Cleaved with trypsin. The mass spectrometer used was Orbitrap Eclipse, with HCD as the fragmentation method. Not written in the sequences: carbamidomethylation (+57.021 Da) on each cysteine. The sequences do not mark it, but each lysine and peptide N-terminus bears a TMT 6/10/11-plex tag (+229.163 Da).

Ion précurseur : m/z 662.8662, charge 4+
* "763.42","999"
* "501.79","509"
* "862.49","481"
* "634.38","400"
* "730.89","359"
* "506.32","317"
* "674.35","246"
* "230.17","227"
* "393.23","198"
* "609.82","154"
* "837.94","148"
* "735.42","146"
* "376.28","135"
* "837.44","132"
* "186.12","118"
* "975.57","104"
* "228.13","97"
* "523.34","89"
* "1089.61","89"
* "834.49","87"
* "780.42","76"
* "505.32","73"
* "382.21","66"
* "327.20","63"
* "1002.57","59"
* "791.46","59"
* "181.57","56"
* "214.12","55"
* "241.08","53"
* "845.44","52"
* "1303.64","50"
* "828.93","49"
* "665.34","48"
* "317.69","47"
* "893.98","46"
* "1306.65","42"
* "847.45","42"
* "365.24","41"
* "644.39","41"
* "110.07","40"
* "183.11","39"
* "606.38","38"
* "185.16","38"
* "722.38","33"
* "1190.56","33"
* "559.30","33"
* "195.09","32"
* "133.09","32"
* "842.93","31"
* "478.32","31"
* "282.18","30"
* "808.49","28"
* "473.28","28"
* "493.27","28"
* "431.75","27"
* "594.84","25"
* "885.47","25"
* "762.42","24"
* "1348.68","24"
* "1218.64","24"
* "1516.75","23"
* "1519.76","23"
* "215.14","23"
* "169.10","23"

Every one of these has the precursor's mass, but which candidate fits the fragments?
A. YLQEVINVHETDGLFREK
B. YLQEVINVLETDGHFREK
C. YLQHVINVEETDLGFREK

Answer: B
The matched b and y ions number 14 for A, 21 for B and 6 for C.

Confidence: very strong, 99%
Ions assigned: [(376.28, "y1"), (505.32, "y2"), (808.49, "y4"), (473.28, "y5 2+"), (1002.57, "y6"), (501.79, "y6 2+"), (559.30, "y7 2+"), (1218.64, "y8"), (609.82, "y8 2+"), (674.35, "y9 2+"), (730.89, "y10 2+"), (780.42, "y11 2+"), (837.44, "y12 2+"), (893.98, "y13 2+"), (393.23, "b1"), (506.32, "b2"), (634.38, "b3"), (763.42, "b4"), (862.49, "b5"), (975.57, "b6"), (1089.61, "b7"), (644.39, "y3-NH3"), (791.46, "y4-NH3"), (493.27, "y6-NH3 2+"), (665.34, "y9-H2O 2+"), (722.38, "y10-NH3 2+"), (828.93, "y12-NH3 2+"), (885.47, "y13-NH3 2+"), (365.24, "a1"), (478.32, "a2"), (606.38, "a3"), (735.42, "a4"), (834.49, "a5"), (186.12, "int NV-CO"), (195.09, "int GH"), (214.12, "int NV"), (228.13, "int IN"), (327.20, "int VIN"), (110.07, "imm H"), (230.17, "tag ion"), (837.94, "y12 2+ iso1")]